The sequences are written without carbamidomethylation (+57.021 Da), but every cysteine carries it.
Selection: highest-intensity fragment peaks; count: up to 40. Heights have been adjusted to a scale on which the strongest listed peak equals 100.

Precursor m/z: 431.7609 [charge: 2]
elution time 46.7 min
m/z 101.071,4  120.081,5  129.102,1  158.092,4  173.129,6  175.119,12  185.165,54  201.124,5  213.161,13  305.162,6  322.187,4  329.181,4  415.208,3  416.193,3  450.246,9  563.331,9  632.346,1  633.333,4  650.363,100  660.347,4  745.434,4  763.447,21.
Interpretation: VLSLQFR
Estimated confidence: firm
Molecular formula: C40H67N11O10
Precursor mass error: +0.0 ppm
Share of listed intensity explained: 96%
Bonds covered: 6 of 6
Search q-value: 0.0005
Protein: Tyrosine-protein phosphatase non-receptor type 23 (PTPN23, Q9H3S7)
Position in protein: 1333-1339
Organism: Homo sapiens
Order not shown by the fragments: none
Peaks accounted for:
- 175.119: y1 +R
- 322.187: y2 +F
- 450.246: y3 +Q
- 563.331: y4 +L
- 650.363: y5 +S
- 763.447: y6 +L
- 213.161: b2 +VL
- 158.092: y1-NH3
- 305.162: y2-NH3
- 632.346: y5-H2O
- 633.333: y5-NH3
- 745.434: y6-H2O
- 185.165: a2
- 173.129: internal LS-CO
- 201.124: internal LS
- 329.181: internal SLQ
- 101.071: immonium Q
- 120.081: immonium F

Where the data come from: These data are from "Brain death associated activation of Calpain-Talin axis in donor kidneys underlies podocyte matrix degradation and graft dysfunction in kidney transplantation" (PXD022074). Species of origin: Homo sapiens. Sample conditions: run type: fraction series; material: kidney cortex biopsy, pooled; fraction: gel slice 05. Proteins were subjected to digestion with trypsin. The instrument in this experiment was Q Exactive HF.